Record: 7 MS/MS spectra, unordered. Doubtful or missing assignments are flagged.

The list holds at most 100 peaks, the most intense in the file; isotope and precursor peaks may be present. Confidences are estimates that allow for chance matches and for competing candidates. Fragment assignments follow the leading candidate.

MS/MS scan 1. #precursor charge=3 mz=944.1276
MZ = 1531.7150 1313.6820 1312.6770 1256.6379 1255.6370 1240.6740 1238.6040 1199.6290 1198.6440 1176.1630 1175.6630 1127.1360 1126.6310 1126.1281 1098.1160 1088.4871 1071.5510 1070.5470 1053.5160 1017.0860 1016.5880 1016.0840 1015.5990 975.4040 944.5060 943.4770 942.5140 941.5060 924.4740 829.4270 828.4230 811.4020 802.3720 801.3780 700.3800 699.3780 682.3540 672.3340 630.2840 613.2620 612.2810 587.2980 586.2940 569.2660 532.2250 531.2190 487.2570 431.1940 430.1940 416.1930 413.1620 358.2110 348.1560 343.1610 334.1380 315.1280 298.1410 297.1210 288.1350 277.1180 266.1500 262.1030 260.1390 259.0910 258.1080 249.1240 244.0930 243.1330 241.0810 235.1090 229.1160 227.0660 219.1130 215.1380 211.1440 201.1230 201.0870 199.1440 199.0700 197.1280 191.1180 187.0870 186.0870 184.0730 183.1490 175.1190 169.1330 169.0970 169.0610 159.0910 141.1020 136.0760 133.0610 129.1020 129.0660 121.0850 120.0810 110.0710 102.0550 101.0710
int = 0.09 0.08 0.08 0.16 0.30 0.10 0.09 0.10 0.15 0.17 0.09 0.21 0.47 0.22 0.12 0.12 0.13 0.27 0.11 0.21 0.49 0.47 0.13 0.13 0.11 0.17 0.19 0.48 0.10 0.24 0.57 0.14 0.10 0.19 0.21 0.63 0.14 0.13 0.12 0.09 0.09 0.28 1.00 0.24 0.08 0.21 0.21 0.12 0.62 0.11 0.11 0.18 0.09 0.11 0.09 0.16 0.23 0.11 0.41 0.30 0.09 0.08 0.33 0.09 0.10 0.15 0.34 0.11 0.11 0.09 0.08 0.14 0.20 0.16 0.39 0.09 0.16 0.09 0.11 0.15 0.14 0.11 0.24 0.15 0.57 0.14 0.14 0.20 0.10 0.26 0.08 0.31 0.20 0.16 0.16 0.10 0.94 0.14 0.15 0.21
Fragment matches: 133.0610: y_1 +N | 262.1030: y_2 +E | 430.1940: y_4 +PA | 586.2940: y_5 +R | 699.3780: y_6 +I | 828.4230: y_7 +E | 941.5060: y_8 +L | 1070.5470: y_9 +E | 1255.6370: y_11 +GQ | 288.1350: b_2 +TW | 416.1930: b_3 +Q | 531.2190: b_4 +D | 630.2840: b_5 +V | 975.4040: b_8 +ESE | 1088.4871: b_9 +L | 244.0930: y_2-H2O | 315.1280: y_3-H2O | 413.1620: y_4-NH3 | 569.2660: y_5-NH3 | 682.3540: y_6-NH3 | 811.4020: y_7-NH3 | 924.4740: y_8-NH3 | 1053.5160: y_9-NH3 | 1238.6040: y_11-NH3 | 612.2810: b_5-H2O | 613.2620: b_5-NH3 | 260.1390: a_2 | 141.1020: internal-PA-CO | 169.0970: internal-PA | 183.1490: internal-LP-CO | 186.0870: internal-GQ | 201.0870: internal-AE | 201.1230: internal-VE-CO | 211.1440: internal-LP | 215.1380: internal-EL-CO | 229.1160: internal-VE | 243.1330: internal-EL | 249.1240: internal-FE-CO | 258.1080: internal-QE | 277.1180: internal-FE | 298.1410: internal-PAE | 334.1380: internal-FEG | 343.1610: internal-QDV | 358.2110: internal-PIF | 487.2570: internal-PIFE | 672.3340: internal-PIFEGQ | 101.0710: imm(Q) | 102.0550: imm(E) | 120.0810: imm(F) | 159.0910: imm(W) | 121.0850: imm(F) isotope | 431.1940: y_4 isotope | 532.2250: b_4 isotope | 587.2980: y_5 isotope | 700.3800: y_6 isotope | 829.4270: y_7 isotope | 942.5140: y_8 isotope | 1071.5510: y_9 isotope | 1256.6379: y_11 isotope
Likeliest peptide: TWQDVESELPIFEGQELEIRPAEN as its M+1 isotope
Estimated confidence: near certain
Also possible: -
Mods: none
Molecular formula: C125H189N31O44
Explained intensity: 68%
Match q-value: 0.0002
Protein: glycine--tRNA ligase (NCU00405, Q7RYQ5)
Organism: Neurospora crassa
Neutral mass: 2829.361 Da (M+1 peak)

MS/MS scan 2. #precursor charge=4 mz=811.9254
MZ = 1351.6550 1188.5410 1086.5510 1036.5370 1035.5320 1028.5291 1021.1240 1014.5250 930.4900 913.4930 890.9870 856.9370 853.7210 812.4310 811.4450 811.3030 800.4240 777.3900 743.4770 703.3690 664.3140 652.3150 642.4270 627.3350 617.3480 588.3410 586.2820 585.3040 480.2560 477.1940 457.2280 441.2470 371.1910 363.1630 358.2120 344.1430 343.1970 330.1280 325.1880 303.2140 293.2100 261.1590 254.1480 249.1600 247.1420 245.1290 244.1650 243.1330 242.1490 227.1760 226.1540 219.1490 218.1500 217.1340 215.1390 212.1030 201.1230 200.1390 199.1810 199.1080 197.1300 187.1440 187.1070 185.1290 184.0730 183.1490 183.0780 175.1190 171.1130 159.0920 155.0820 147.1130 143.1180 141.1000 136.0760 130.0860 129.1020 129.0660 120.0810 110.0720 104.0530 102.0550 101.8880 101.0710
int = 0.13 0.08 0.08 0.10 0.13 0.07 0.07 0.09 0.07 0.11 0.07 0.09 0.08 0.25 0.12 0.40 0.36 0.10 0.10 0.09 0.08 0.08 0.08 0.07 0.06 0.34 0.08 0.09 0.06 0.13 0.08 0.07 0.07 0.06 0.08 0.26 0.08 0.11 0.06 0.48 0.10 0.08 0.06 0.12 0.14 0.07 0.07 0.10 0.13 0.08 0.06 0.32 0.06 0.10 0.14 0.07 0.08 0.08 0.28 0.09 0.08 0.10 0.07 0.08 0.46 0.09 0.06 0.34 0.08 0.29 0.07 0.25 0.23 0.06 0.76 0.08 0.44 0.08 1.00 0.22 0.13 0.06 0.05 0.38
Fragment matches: 175.1190: y_1 +R | 303.2140: y_2 +K | 588.3410: y_5 +GLD | 800.4240: y_7 +PD | 913.4930: y_8 +L | 1028.5291: y_9 +D | 1351.6550: y_11 +HW | 856.9370: y_14(2+) +TLF | 1035.5320: y_17(2+) +PFI | 247.1420: b_2 +FV | 477.1940: b_4 +DD | 703.3690: b_6 +LL | 219.1490: a_2 | 242.1490: internal-AGI | 330.1280: internal-VDD | 343.1970: internal-AGIT | 344.1430: internal-DDL | 358.2120: internal-PFI | 371.1910: internal-LEAG | 457.2280: internal-DDLL | 102.0550: imm(E) | 110.0720: imm(H) | 120.0810: imm(F) | 159.0920: imm(W)
Likeliest peptide: FVDDLLEAGITPFITLFHWDLPDGLDKR as its M+1 isotope
Estimated confidence: very likely
Also possible: -
Mods: none
Molecular formula: C153H227N35O43
Explained intensity: 40%
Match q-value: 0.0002
Protein: beta-glucosidase (gh1-1, U9W8B8)
Organism: Neurospora crassa
Neutral mass: 3243.672 Da (M+1 peak)

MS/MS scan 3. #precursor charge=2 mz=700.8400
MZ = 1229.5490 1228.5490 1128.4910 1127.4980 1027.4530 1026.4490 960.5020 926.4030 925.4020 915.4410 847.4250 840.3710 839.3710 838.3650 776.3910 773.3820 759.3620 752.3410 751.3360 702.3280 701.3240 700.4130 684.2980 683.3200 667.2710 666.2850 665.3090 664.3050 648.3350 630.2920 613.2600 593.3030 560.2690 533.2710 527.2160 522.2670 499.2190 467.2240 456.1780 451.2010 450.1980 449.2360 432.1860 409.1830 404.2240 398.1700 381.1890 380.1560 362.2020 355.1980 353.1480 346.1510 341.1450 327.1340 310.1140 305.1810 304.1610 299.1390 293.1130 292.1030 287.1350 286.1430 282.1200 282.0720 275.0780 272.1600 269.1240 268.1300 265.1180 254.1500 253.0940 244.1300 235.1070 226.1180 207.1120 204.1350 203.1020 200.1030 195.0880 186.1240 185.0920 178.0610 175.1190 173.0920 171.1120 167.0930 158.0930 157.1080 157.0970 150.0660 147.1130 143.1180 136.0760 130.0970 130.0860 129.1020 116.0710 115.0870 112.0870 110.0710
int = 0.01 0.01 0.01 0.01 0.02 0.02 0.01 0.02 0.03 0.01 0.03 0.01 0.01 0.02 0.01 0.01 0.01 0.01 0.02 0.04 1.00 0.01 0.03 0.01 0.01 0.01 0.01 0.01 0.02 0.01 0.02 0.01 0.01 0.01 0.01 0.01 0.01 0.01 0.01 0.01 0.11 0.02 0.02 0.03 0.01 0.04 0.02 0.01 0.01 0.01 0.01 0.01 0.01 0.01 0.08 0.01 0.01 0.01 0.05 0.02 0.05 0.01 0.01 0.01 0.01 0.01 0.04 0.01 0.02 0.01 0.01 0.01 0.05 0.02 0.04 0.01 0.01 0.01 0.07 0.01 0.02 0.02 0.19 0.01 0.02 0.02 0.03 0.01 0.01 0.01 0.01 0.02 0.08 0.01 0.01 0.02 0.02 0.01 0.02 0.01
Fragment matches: 175.1190: y_1 +R | 404.2240: y_4 +AAS | 533.2710: y_5 +E | 664.3050: y_6 +M | 751.3360: y_7 +S | 838.3650: y_8 +S | 925.4020: y_9 +S | 1026.4490: y_10 +T | 1127.4980: y_11 +T | 1228.5490: y_12 +T | 171.1120: b_2 +VA | 272.1600: b_3 +T | 157.1080: y_1-H2O | 158.0930: y_1-NH3 | 254.1500: b_3-H2O | 355.1980: b_4-H2O | 143.1180: a_2 | 112.0870: imm(R-NH3) | 665.3090: y_6 isotope | 752.3410: y_7 isotope | 839.3710: y_8 isotope | 840.3710: y_8 2nd isotope | 926.4030: y_9 isotope | 1027.4530: y_10 isotope | 1229.5490: y_12 isotope
Likeliest peptide: VATTTSSSMEAASR as its M+2 isotope
Estimated confidence: near certain
Also possible: -
Mods: none
Molecular formula: C54H95N17O24S
Explained intensity: 17%
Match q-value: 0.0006
Protein: Uncharacterized protein (NCU05786, Q7S5Q7)
Organism: Neurospora crassa
Neutral mass: 1399.665 Da (M+2 peak)

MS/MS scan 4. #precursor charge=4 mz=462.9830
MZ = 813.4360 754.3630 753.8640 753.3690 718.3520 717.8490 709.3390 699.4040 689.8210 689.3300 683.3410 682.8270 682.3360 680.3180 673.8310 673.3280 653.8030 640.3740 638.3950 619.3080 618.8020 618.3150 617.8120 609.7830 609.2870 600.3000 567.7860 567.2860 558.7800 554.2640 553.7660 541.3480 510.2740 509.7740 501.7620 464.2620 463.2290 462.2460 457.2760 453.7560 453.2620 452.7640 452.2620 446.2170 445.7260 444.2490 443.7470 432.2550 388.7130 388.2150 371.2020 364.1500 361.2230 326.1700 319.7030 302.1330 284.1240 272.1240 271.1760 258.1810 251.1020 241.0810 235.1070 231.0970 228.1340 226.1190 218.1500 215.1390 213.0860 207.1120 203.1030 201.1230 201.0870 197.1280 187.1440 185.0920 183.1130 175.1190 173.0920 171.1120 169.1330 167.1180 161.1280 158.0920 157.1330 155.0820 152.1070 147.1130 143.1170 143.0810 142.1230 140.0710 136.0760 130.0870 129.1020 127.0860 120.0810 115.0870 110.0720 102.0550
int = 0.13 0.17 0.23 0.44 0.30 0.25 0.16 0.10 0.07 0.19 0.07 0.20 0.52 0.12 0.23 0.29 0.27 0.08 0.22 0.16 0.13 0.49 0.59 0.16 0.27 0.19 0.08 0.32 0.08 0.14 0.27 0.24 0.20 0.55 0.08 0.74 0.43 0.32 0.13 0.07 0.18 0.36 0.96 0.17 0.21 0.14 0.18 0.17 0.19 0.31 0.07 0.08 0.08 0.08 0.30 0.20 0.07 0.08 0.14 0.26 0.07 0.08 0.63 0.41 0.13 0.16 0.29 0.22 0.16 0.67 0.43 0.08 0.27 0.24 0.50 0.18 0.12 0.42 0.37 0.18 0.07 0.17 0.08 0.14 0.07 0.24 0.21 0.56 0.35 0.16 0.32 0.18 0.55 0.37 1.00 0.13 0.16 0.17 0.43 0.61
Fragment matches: 147.1130: y_1 +K | 183.1130: y_4(3+) +RPF | 452.2620: y_7(2+) +GE(+14.02)R | 509.7740: y_8(2+) +D | 567.2860: y_9(2+) +D | 617.8120: y_10(2+) +T | 682.3360: y_11(2+) +E | 717.8490: y_12(2+) +A | 753.3690: y_13(2+) +A | 215.1390: b_2 +LT | 129.1020: y_1-H2O | 130.0870: y_1-NH3 | 443.7470: y_7-NH3(2+) | 558.7800: y_9-NH3(2+) | 673.3280: y_11-H2O(2+) | 709.3390: y_12-NH3(2+) | 197.1280: b_2-H2O | 326.1700: b_3-H2O | 187.1440: a_2 | 272.1240: internal-EAA | 284.1240: internal-TEA-H2O | 302.1330: internal-TEA | 102.0550: imm(E) | 120.0810: imm(F) | 444.2490: y_7-NH3(2+) isotope | 452.7640: y_7(2+) isotope | 453.2620: y_7(2+) 2nd isotope | 510.2740: y_8(2+) isotope | 567.7860: y_9(2+) isotope | 618.3150: y_10(2+) isotope | 673.8310: y_11-H2O(2+) isotope | 718.3520: y_12(2+) isotope | 753.8640: y_13(2+) isotope | 754.3630: y_13(2+) 2nd isotope
Likeliest peptide: LTEAAETDDGE(+14.02)RRPFK
Estimated confidence: long shot
Also possible: LTEAAETDDGER(+14.02)RPFK (long shot); LTEAAETDDGERR(+14.02)PFK (long shot)
The fragments leave the site open.
Protein: Large ribosomal subunit protein uL18 (rpl-5, O59953)
Organism: Neurospora crassa
Neutral mass: 1847.903 Da

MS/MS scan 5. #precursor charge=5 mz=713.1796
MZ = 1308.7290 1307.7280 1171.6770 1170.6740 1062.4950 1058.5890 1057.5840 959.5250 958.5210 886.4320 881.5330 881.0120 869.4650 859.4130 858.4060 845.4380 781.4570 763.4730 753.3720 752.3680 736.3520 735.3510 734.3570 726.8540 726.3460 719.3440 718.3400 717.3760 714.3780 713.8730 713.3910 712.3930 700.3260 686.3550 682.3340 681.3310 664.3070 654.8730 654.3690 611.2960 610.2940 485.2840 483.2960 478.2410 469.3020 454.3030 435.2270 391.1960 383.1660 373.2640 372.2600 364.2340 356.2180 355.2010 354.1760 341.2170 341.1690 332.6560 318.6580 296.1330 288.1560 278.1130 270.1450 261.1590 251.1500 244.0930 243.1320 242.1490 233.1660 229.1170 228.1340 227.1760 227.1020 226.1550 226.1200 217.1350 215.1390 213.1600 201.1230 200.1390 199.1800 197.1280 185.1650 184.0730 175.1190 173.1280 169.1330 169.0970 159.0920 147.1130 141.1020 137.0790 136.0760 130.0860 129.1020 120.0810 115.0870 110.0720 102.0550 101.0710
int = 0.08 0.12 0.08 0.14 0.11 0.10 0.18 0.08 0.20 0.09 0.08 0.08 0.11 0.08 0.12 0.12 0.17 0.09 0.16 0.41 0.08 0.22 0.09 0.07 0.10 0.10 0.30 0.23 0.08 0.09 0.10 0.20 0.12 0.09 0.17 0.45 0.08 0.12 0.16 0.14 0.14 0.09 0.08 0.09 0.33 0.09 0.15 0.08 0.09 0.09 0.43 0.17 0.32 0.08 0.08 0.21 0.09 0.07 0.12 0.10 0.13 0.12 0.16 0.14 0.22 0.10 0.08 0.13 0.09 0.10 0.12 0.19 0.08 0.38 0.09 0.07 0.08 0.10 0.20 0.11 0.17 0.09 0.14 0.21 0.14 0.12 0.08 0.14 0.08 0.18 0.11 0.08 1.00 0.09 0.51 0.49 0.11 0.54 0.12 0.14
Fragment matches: 147.1130: y_1 +K | 372.2600: y_3 +PK | 717.3760: y_6 +SEE | 845.4380: y_7 +Q | 958.5210: y_8 +L | 1057.5840: y_9 +V | 1170.6740: y_10 +L | 1307.7280: y_11 +H | 654.3690: y_11(2+) | 881.0120: y_15(2+) | 296.1330: b_3 +ASH | 383.1660: b_4 +S | 610.2940: b_6 +LN | 681.3310: b_7 +A | 341.1690: b_7(2+) | 752.3680: b_8 +A | 735.3510: b_14(2+) | 129.1020: y_1-H2O | 130.0860: y_1-NH3 | 483.2960: y_4-H2O | 242.1490: y_4-H2O(2+) | 478.2410: b_5-H2O | 664.3070: b_7-NH3 | 332.6560: b_7-NH3(2+) | 734.3570: b_8-H2O | 726.3460: b_14-H2O(2+) | 141.1020: internal-AP-CO | 169.0970: internal-AP | 173.1280: internal-SL-CO | 185.1650: internal-LV-CO | 199.1800: internal-LL-CO | 200.1390: internal-LN-CO | 201.1230: internal-SL | 213.1600: internal-LV | 226.1550: internal-PK | 227.1020: internal-PE | 227.1760: internal-LL | 228.1340: internal-LN | 251.1500: internal-IH | 270.1450: internal-TPA | 278.1130: internal-YN | 341.2170: internal-NLL | 354.1760: internal-NAAP | 364.2340: internal-LIH | 391.1960: internal-KDF | 454.3030: internal-NLLI | 718.3400: internal-PEKDFT | 101.0710: imm(Q) | 102.0550: imm(E) | 110.0720: imm(H) | 120.0810: imm(F) | 136.0760: imm(Y) | 137.0790: imm(Y) isotope | 373.2640: y_3 isotope | 611.2960: b_6 isotope | 654.8730: y_11(2+) isotope | 682.3340: b_7 isotope | 719.3440: internal-PEKDFT isotope | 726.8540: b_14-H2O(2+) isotope | 753.3720: b_8 isotope | 959.5250: y_8 isotope | 1058.5890: y_9 isotope | 1171.6770: y_10 isotope | 1308.7290: y_11 isotope
Likeliest peptide: ASHSLNAAPEKDFTPAYNLLIHLVLQSEEPKK as its M+1 isotope
Estimated confidence: very likely
Also possible: ASHSLNAAPEKDFTPAYN(+0.98)LLIHLVLQSEEPKK (long shot)
Deamidation and a 13C precursor both add about 1 Da.
Mods: none
Molecular formula: C161H254N42O49
Explained intensity: 73%
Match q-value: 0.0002
Protein: Eukaryotic translation initiation factor 3 subunit M (NCU02813, Q7SEK1)
Organism: Neurospora crassa
Neutral mass: 3560.862 Da (M+1 peak)

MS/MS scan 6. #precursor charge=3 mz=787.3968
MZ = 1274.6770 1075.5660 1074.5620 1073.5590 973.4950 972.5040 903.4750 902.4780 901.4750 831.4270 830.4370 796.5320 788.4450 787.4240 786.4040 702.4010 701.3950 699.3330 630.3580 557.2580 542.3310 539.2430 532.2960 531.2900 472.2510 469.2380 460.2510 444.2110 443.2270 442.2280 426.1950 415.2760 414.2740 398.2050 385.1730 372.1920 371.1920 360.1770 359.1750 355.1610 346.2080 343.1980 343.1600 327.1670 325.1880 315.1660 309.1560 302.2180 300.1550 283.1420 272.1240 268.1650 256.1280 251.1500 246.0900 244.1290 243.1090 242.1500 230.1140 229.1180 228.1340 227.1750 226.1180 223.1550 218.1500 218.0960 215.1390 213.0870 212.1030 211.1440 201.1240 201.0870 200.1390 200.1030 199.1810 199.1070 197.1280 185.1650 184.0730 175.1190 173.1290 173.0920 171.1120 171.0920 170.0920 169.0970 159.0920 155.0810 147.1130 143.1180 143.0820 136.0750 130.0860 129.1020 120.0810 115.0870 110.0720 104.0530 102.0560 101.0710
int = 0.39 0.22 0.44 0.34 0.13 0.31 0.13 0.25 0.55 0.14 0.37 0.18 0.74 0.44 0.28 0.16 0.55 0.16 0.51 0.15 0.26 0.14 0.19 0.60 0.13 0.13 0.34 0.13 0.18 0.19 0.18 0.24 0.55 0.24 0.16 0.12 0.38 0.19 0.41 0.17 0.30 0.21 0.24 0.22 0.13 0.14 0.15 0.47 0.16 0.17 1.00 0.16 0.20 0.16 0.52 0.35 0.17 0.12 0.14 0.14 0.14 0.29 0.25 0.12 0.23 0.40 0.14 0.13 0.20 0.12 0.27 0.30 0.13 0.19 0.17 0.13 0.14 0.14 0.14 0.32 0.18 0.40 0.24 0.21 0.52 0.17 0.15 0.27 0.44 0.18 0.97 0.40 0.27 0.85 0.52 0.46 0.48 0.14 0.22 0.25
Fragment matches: 147.1130: y_1 +K | 218.1500: y_2 +A | 346.2080: y_4 +GA | 460.2510: y_5 +N | 531.2900: y_6 +A | 630.3580: y_7 +V | 701.3950: y_8 +A | 830.4370: y_9 +E | 901.4750: y_10 +A | 972.5040: y_11 +A | 1073.5590: y_12 +T | 143.0820: b_2 +AA | 272.1240: b_3 +E | 371.1920: b_4 +V | 442.2280: b_5 +A | 129.1020: y_1-H2O | 130.0860: y_1-NH3 | 200.1390: y_2-H2O | 201.1240: y_2-NH3 | 115.0870: a_2 | 244.1290: a_3 | 343.1980: a_4 | 200.1030: internal-GAA | 242.1500: internal-AVA | 243.1090: internal-ANG | 300.1550: internal-AEV | 315.1660: internal-ATAA | 343.1600: internal-AAEA | 101.0710: imm(Q) | 102.0560: imm(E) | 372.1920: b_4 isotope | 532.2960: y_6 isotope | 702.4010: y_8 isotope | 902.4780: y_10 isotope | 903.4750: y_10 2nd isotope | 1074.5620: y_12 isotope | 1075.5660: y_12 2nd isotope
Likeliest peptide: AAEVATETATAAAQTAAEAVANGAAK as its M+1 isotope
Estimated confidence: near certain
Also possible: -
Mods: none
Molecular formula: C97H163N29O39
Explained intensity: 46%
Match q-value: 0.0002
Protein: thioredoxin-dependent peroxiredoxin (NCU08931, V5IM08)
Organism: Neurospora crassa
Neutral mass: 2359.169 Da (M+1 peak)

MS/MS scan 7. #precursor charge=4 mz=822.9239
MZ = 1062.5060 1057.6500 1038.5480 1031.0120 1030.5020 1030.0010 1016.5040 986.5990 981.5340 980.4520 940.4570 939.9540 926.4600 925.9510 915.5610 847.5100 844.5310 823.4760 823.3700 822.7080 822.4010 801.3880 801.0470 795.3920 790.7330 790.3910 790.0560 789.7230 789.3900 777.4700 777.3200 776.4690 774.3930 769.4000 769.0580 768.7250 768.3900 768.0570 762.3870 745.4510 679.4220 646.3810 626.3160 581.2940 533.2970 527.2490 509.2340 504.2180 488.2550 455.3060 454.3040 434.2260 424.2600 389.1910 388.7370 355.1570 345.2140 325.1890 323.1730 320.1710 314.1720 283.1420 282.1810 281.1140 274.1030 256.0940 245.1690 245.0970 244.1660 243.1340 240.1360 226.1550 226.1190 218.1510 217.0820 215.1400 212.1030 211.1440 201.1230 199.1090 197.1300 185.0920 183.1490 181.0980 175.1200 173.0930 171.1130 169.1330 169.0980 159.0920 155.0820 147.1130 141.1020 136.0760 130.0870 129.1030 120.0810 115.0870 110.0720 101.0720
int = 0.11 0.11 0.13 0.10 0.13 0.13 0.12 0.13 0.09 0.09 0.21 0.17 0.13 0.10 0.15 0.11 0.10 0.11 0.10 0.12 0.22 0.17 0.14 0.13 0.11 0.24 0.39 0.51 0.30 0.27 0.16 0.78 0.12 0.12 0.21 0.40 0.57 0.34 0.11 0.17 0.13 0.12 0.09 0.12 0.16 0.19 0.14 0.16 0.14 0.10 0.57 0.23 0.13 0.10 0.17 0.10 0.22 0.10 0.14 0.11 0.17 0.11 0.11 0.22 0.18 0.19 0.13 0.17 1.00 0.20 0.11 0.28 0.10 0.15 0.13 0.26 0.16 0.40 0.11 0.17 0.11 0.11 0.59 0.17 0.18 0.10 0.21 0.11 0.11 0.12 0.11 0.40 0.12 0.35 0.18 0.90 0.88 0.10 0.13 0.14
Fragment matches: 147.1130: y_1 +K | 454.3040: y_4 +PPL | 679.4220: y_6 +PQ | 776.4690: y_7 +P | 388.7370: y_7(2+) | 847.5100: y_8 +A | 424.2600: y_8(2+) | 1057.6500: y_10 +PL | 243.1340: b_2 +LE | 314.1720: b_3 +A | 981.5340: b_9 | 1038.5480: b_10 +G | 129.1030: y_1-H2O | 130.0870: y_1-NH3 | 320.1710: b_6-NH3(2+) | 1016.5040: b_21-H3PO4(2+) | 215.1400: a_2 | 101.0720: imm(Q) | 455.3060: y_4 isotope | 777.4700: y_7 isotope
Likeliest peptide: LEAVKDDPLGPLGAST(+79.97)PTATDTPLAPPQPPLK as its M+1 isotope
Estimated confidence: long shot
Also possible: LEAVKDDPLGPLGAS(+79.97)TPTATDTPLAPPQPPLK as its M+1 isotope (long shot); LEAVKDDPLGPLGASTPTATDT(+79.97)PLAPPQPPLK as its M+1 isotope (long shot); LEAVKDDPLGPLGASTPTAT(+79.97)DTPLAPPQPPLK as its M+1 isotope (long shot)
The fragments leave the site open.
Neutral mass: 3287.666 Da (M+1 peak)

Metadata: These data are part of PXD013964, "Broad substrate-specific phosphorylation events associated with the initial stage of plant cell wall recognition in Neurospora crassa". Sample species: Neurospora crassa. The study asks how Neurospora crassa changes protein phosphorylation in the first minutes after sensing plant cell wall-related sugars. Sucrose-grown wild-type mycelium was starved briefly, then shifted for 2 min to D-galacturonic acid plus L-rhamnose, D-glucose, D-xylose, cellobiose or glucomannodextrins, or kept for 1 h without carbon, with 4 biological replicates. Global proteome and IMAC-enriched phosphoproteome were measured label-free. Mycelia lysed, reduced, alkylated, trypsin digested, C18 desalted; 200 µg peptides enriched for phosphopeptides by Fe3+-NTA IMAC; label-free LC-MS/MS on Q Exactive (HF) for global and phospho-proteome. Proteins were proteolysed with trypsin.